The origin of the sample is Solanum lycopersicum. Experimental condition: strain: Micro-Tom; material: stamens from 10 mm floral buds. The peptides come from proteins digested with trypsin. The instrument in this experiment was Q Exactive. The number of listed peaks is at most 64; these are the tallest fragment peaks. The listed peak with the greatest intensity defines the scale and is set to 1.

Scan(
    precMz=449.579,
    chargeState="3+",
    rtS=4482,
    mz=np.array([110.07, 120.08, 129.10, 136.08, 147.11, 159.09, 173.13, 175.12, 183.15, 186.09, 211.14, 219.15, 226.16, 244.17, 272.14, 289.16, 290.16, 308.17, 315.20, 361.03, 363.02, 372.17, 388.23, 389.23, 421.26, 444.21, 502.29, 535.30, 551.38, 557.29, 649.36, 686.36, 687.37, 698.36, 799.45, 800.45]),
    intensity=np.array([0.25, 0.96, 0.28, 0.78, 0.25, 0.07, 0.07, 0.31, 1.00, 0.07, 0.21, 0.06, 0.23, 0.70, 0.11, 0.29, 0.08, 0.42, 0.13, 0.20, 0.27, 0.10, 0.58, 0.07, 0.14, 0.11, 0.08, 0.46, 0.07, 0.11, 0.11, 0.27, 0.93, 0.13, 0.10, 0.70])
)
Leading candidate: GLHLVEYFVNR
Estimated confidence: confident, 99%
Formula: C63H95N17O16 | Theoretical neutral mass: 1345.7143 Da | Bond coverage: 7 of 10 | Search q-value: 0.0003 | Protein: Hop-interacting protein THI141 (LOC101055538, G8Z288) | Organism: Solanum lycopersicum | Order not fixed by the main ion series: G1-H3, V5-E6
Explained peaks: {"y1": 175.12, "y2": 289.16, "y3": 388.23, "y4": 535.30, "y5": 698.36, "b3": 308.17, "b4": 421.26, "b6": 649.36, "y2-NH3": 272.14, "b3-H2O": 290.16, "imm(H)": 110.07, "imm(F)": 120.08, "imm(Y)": 136.08}